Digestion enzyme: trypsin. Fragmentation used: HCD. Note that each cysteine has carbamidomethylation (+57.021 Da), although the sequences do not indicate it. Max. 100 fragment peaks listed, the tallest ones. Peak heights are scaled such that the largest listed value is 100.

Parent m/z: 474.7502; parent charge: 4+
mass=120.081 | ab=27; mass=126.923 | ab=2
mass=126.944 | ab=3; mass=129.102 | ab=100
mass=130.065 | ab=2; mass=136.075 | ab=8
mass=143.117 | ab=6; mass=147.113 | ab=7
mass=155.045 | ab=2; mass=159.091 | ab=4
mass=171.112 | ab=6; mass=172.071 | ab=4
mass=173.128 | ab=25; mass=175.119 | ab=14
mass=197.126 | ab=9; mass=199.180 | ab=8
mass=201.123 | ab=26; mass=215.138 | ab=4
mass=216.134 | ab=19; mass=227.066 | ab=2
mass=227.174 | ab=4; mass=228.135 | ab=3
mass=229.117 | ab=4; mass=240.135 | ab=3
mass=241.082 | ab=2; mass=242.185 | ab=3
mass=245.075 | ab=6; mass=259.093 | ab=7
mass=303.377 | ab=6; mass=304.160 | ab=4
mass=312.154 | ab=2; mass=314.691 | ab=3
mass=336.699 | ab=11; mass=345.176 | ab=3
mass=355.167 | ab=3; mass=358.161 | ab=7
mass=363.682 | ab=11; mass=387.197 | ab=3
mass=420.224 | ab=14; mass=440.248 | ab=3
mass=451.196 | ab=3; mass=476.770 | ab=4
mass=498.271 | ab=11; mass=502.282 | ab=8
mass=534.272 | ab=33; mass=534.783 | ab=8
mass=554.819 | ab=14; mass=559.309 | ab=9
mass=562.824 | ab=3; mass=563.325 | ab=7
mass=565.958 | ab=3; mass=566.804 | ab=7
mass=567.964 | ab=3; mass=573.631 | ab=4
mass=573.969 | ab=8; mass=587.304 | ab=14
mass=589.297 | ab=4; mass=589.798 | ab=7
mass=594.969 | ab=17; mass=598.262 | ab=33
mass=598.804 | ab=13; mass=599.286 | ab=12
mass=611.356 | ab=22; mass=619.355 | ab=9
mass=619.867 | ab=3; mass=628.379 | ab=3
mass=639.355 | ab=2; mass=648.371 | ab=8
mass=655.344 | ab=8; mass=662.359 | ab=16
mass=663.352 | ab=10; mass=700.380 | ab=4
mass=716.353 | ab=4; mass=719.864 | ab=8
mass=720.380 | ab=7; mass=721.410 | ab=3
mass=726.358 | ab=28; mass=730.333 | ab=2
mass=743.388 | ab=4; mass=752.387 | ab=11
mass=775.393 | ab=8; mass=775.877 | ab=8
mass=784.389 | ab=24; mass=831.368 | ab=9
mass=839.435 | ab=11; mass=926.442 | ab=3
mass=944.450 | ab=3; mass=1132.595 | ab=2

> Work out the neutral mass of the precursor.
M = (m/z − 1.00728) × 4 = 1894.972 Da.

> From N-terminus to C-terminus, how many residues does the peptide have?
15 residues long.

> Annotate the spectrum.
120.08 -> immonium F | 173.13 -> a2 | 175.12 -> y1 | 199.18 -> II-CO internal | 201.12 -> b2 | 216.13 -> SK internal | 227.07 -> ED-H2O internal | 227.17 -> II internal | 229.12 -> DI internal | 241.08 -> EE-H2O internal | 242.19 -> IK internal | 245.08 -> ED internal | 259.09 -> EE internal | 304.16 -> y2 | 345.18 -> SKE internal | 355.17 -> y5-NH3++ | 358.16 -> IED internal | 363.68 -> y5++ | 387.20 -> y3-CH4SO | 420.22 -> y6++ | 440.25 -> b4-H2O | 451.20 -> y3 | 476.77 -> y7++ | 502.28 -> y8-CH4SO++ | 534.27 -> y8++ | 559.31 -> a5 | 565.96 -> y13+++ | 566.80 -> y9-CH4SO++ | 587.30 -> b5 | 589.80 -> y9-H2O++ | 594.97 -> y14+++ | 598.26 -> y4 | 598.80 -> y9++ | 655.34 -> y10++ | 662.36 -> y5-CH4SO | 700.38 -> b6 | 719.86 -> y11++ | 726.36 -> y5 | 752.39 -> y12-CH4SO++ | 775.88 -> y12-NH3++ | 784.39 -> y12++ | 839.44 -> y6 | 926.44 -> b8-H2O | 944.45 -> b8 | 1132.60 -> y9-CH4SO

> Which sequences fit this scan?
ISKEEIEDIIKFM[+15.9949]ER, high

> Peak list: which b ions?
b2, b5, b6 and b8.

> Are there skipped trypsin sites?
2, on the C-terminal side of K3 and K11.